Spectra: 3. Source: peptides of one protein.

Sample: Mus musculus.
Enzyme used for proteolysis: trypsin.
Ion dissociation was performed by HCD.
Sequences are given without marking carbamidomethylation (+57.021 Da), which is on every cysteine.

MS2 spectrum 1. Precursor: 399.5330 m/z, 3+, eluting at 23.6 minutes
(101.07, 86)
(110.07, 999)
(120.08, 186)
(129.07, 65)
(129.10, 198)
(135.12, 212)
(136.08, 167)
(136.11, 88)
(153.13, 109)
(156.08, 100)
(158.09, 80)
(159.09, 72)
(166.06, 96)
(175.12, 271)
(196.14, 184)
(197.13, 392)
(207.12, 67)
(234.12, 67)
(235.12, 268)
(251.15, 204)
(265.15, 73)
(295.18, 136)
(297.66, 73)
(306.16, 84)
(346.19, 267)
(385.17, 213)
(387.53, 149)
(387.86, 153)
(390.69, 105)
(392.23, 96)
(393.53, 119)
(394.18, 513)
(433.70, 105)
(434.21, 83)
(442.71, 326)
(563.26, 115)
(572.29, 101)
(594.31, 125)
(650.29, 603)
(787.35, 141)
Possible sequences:
* QLAPHSEQMR 99%
Matched peaks: 110.07 = Imm-H | 650.29 = y5 | 394.18 = y6++ | 442.71 = y7++ | 175.12 = y1 | 235.12 = internal PH | 385.17 = y6-H2O++ | 787.35 = y6 | 295.18 = b3-H2O | 393.53 = parent-H2O+++ | 563.26 = y4 | 433.70 = y7-H2O++ | 392.23 = b4-H2O | 101.07 = a1 | 306.16 = y2 | 434.21 = y3 | 158.09 = y1-NH3 | 265.15 = b5-H2O++ | 207.12 = internal PH-CO

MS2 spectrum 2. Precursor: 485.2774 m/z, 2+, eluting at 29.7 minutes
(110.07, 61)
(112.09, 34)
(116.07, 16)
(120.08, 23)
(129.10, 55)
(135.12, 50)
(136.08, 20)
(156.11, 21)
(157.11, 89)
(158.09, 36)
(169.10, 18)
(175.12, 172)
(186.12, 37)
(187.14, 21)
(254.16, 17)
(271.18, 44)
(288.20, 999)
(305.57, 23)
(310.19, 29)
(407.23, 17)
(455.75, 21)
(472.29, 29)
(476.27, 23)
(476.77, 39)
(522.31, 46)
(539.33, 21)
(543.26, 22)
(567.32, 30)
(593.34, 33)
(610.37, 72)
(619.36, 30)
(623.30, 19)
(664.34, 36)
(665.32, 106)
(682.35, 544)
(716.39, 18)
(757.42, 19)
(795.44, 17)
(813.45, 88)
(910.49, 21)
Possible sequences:
* RPALEDLR 98%
Matched peaks: 288.20 = y2 | 682.35 = b6 | 175.12 = y1 | 665.32 = b6-NH3 | 157.11 = y1-H2O | 813.45 = y7 | 271.18 = y2-NH3 | 476.77 = parent-NH3++ | 664.34 = b6-H2O | 158.09 = y1-NH3 | 112.09 = Imm-R-NH3 | 567.32 = b5 | 476.27 = parent-H2O++ | 539.33 = a5 | 716.39 = y6 | 169.10 = internal PA | 795.44 = b7 | 254.16 = b2 | 407.23 = y7++

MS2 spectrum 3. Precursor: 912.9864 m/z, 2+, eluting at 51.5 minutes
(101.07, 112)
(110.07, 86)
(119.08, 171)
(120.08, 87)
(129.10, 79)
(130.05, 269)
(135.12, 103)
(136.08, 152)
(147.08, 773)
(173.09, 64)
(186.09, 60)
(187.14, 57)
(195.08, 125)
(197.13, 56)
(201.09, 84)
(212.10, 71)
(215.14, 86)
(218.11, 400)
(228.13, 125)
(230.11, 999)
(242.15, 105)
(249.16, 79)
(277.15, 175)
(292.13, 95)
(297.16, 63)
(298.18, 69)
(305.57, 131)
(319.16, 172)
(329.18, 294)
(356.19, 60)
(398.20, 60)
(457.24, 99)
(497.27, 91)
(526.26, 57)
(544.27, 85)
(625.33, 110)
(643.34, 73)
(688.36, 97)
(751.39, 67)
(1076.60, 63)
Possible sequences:
* TQVQSVIDK(+6)ASETLTAQ 99%
Matched peaks: 230.11 = b2 | 147.08 = y1 | 218.11 = y2 | 329.18 = b3 | 130.05 = y1-NH3 | 319.16 = y3 | 228.13 = internal QV | 101.07 = Imm-Q | 625.33 = b6-H2O | 457.24 = b4 | 688.36 = b13-H2O++ | 215.14 = internal TL | 544.27 = b5 | 201.09 = y2-NH3 | 643.34 = b6 | 212.10 = b2-H2O | 173.09 = internal TA | 1076.60 = b10 | 356.19 = internal QVQ | 526.26 = b5-H2O | 187.14 = internal TL-CO | 197.13 = internal TL-H2O

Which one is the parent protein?
Apolipoprotein A-I (Apoa1, Q00623).

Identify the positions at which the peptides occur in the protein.
QLAPHSEQMR (185-194), RPALEDLR (229-236), TQVQSVIDKASETLTAQ (248-264).

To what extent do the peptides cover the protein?
35/264 residues (13%).